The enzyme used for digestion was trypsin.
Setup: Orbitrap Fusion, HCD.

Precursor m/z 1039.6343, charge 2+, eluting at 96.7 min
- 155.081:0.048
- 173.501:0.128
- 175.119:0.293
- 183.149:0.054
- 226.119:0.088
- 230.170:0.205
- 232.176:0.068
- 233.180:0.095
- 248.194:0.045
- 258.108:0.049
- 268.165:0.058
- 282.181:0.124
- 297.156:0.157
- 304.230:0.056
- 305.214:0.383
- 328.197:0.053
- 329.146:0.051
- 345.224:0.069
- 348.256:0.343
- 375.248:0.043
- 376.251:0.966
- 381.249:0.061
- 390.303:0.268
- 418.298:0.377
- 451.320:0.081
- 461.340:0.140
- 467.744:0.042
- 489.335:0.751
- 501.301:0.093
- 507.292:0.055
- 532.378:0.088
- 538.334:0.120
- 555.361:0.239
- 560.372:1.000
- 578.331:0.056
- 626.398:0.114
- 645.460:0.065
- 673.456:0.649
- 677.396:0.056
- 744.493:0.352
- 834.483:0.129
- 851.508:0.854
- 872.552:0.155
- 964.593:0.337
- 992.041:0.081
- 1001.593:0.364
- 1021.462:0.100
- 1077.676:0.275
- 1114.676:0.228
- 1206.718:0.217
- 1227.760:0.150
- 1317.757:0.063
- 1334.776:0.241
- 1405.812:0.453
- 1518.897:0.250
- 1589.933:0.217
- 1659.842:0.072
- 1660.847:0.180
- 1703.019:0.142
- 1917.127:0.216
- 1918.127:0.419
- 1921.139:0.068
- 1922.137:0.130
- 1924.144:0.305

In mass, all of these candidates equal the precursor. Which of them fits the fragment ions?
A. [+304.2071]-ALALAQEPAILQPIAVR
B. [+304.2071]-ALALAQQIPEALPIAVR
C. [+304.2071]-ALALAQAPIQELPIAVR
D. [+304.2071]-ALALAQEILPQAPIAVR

The answer is D, [+304.2071]-ALALAQEILPQAPIAVR.

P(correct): 0.99
Matched peaks: 175.119 (y1) | 345.224 (y3) | 555.361 (y5) | 626.398 (y6) | 851.508 (y8) | 964.593 (y9) | 1077.676 (y10) | 1206.718 (y11) | 1334.776 (y12) | 1405.812 (y13) | 1518.897 (y14) | 1589.933 (y15) | 1703.019 (y16) | 376.251 (b1) | 489.335 (b2) | 560.372 (b3) | 673.456 (b4) | 744.493 (b5) | 872.552 (b6) | 1001.593 (b7) | 1114.676 (b8) | 1227.760 (b9) | 328.197 (y3-NH3) | 538.334 (y5-NH3) | 834.483 (y8-NH3) | 1317.757 (y12-NH3) | 348.256 (a1) | 461.340 (a2) | 532.378 (a3) | 645.460 (a4) | 226.119 (int(PQ)) | 258.108 (int(QE)) | 282.181 (int(API)) | 297.156 (int(PQA)) | 329.146 (int(AQE)) | 381.249 (int(PIAV)) | 507.292 (int(PQAPI)) | 578.331 (int(PQAPIA)) | 305.214 (cleaved tag)